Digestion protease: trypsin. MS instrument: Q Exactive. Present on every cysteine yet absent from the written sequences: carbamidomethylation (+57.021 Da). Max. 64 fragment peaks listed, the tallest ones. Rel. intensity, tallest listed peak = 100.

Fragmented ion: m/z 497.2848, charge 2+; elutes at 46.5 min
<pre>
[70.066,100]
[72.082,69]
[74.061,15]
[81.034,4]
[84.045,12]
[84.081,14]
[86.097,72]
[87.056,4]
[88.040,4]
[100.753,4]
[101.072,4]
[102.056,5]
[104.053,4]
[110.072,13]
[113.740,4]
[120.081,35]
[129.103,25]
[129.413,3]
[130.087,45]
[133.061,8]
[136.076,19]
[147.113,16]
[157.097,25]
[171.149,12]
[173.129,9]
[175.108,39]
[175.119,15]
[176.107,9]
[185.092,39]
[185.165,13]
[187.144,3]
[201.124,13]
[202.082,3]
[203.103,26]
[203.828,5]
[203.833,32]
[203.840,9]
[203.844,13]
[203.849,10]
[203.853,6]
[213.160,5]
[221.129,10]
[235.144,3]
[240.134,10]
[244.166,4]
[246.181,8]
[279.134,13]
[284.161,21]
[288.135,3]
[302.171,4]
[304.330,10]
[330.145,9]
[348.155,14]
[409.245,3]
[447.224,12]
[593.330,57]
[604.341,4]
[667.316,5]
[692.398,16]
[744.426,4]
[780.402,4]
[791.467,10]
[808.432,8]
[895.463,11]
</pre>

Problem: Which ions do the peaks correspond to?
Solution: y(1) +K at 147.113, y(2) +V at 246.181, y(3) +Y at 409.245, y(5) +PS at 593.330, y(6) +V at 692.398, y(7) +V at 791.467, b(2) +TT at 203.103, b(3) +V at 302.171, y(1)-H2O at 129.103, y(1)-NH3 at 130.087, b(2)-H2O at 185.092, b(3)-H2O at 284.161, a(1) at 74.061, a(2) at 175.108, internal-TV-CO at 173.129, internal-TV at 201.124, internal-PSY-H2O at 330.145, internal-PSY at 348.155, internal-VPSY at 447.224, P immonium at 70.066, V immonium at 72.082, K-NH3 immonium at 84.081, Y immonium at 136.076

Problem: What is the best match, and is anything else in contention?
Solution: TTVVPSYVK
How sure: secure, 99%

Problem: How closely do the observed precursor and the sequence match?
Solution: Calculation gives m/z 497.2844, hence an error of +0.8 ppm.

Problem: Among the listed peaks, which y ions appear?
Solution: y1, y2, y3, y5, y6 and y7.

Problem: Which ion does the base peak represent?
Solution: The annotation at m/z 70.066 is P immonium, which stands for the immonium ion of proline.

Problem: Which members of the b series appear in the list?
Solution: b2 and b3.